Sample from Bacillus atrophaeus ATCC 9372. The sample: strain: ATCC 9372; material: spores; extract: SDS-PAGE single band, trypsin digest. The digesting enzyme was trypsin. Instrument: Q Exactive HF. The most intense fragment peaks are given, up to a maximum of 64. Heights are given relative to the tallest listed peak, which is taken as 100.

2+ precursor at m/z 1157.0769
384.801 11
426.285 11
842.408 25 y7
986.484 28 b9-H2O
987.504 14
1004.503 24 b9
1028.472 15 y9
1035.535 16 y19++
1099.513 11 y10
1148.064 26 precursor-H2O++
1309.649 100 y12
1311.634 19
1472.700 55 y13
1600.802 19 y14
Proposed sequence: ENGLGELKYPLAADTNHEVSR
Confidence: fairly confident
Runners-up: none close
Modified residues: none
Theoretical neutral mass: 2312.1397 Da
Explained intensity: 85%
Cleavages seen: 7 of 20
From protein: 2-cys peroxiredoxin (BATR1942_04875, A0ABM5LVR2)
Organism: Bacillus atrophaeus
Measured neutral mass: 2312.139 Da